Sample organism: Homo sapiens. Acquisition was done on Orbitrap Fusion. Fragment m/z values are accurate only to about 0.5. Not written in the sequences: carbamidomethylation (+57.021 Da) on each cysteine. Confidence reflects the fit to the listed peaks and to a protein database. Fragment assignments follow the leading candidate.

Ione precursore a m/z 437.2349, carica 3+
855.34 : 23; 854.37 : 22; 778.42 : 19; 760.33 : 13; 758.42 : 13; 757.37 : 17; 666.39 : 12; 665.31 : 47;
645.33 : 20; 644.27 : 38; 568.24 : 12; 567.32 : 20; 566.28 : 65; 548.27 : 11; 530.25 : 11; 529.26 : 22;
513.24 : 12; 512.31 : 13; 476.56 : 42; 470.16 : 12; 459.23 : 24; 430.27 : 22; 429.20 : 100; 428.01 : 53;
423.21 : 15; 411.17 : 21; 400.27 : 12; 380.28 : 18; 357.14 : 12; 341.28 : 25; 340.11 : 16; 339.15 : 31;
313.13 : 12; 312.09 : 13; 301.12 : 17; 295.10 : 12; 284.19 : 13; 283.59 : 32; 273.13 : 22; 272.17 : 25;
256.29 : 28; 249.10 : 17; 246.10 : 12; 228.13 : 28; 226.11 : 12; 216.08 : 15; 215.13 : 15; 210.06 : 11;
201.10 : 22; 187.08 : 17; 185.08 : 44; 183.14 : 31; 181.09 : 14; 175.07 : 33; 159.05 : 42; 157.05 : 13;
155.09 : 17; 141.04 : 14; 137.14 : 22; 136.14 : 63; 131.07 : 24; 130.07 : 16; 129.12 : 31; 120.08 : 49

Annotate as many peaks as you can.
imm(F) at 120.08; a2 at 131.07; b2-H2O at 141.04; b2 at 159.05; y1 at 185.08; y3++ at 215.13; y4++ at 283.59; y3-H2O at 411.17; y3 at 429.20; y3 iso1 at 430.27; y9++ at 512.31; y4-H2O at 548.27; y4 at 566.28; y4 iso1 at 567.32; y5 at 665.31; y5 iso1 at 666.39; y6 at 778.42

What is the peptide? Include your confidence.
ASQGSTLVHPFR[+10.0083] (secure, 99%)

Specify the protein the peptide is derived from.
Nucleolar protein 14 (NOP14, P78316), residues 628 to 639.

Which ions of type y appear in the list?
y1, y3, y4, y5, y6 and y9.